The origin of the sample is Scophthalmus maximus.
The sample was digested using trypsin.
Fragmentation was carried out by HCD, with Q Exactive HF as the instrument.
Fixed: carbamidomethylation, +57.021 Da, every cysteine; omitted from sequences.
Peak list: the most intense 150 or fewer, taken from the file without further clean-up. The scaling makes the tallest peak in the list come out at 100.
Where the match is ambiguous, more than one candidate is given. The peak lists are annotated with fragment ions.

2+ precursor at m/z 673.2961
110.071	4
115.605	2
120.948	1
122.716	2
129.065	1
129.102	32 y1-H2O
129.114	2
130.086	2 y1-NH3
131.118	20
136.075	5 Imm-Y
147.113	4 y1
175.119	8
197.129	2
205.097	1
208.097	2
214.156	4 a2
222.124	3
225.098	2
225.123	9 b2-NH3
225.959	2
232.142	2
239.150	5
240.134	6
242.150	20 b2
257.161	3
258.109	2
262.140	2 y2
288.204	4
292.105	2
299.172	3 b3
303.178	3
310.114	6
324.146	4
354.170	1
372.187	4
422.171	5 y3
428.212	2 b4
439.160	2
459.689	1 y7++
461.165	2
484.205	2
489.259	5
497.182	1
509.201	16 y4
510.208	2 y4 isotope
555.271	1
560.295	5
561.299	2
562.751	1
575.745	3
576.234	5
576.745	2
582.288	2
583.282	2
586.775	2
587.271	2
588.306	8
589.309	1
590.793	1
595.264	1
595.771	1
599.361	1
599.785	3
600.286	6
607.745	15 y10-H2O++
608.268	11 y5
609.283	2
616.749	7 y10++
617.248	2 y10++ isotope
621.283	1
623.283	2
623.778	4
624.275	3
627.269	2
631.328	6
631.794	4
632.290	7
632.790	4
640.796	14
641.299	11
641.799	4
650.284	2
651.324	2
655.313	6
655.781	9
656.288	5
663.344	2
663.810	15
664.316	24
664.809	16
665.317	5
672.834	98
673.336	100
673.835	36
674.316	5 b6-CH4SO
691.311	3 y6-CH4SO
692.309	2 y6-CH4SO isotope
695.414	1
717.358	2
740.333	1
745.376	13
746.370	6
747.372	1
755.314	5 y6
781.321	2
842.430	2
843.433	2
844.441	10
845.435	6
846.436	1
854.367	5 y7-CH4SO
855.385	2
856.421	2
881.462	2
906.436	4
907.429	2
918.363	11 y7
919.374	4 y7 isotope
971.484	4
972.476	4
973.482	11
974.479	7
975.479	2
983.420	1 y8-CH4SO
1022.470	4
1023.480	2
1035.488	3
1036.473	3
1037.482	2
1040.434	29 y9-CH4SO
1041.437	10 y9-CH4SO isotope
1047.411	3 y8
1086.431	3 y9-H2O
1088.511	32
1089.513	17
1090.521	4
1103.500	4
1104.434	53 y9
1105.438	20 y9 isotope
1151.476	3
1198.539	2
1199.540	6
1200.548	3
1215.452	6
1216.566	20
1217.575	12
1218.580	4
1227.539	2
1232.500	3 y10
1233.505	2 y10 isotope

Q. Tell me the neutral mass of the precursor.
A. A neutral mass of 1344.578 Da follows from (m/z − 1.00728) × 2.

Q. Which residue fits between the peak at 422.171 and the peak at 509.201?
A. The step is 87.030; serine (S) has residue mass 87.032 and matches it.

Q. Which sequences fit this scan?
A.
#1 IQGEYM(ox)VSCDK (99%)

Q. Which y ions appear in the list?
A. y1, y2, y3, y4, y5, y6, y7, y8, y9 and y10.

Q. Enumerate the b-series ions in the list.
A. b2, b3 and b4.